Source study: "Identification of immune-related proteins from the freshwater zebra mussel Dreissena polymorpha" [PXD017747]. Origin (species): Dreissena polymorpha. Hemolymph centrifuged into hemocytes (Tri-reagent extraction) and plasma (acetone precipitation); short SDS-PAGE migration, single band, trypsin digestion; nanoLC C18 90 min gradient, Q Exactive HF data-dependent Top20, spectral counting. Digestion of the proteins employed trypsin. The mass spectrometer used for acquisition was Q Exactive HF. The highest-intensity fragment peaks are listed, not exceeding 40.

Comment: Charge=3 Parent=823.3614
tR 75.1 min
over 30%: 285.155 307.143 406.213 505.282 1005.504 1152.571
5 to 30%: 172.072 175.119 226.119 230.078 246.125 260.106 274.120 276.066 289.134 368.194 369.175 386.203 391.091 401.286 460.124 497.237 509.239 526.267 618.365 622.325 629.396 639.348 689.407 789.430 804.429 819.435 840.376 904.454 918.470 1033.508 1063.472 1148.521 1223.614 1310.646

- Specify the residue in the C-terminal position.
  Lysine, symbol K.

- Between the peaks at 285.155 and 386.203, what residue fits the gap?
  Delta = 101.048; match: threonine (T) (residue mass 101.048).

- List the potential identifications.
  NGLTGTIC(cam)DDSWDDNDAIVVC(cam)K
P(correct): 0.99

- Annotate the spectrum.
  y2 307.143
y3 406.213
y4 505.282
b3 285.155
y6 689.407
b2 172.072
y10 1148.521
y5 618.365
y9 1033.508
int(C(cam)DD) 391.091
b7-H2O 639.348
b4 386.203
int(DN) 230.078
int(C(cam)D) 276.066
b6-H2O 526.267
y2-H2O 289.134
y7 804.429
int(VC(cam)) 260.106
b4-H2O 368.194
int(IC(cam)-CO) 246.125
int(IC(cam)) 274.120
y8 918.470
b4-NH3 369.175

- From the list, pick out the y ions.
  y2, y3, y4, y5, y6, y7, y8, y9 and y10.

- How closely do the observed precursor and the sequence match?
  The computed m/z is 823.3617; the error is therefore -0.3 ppm.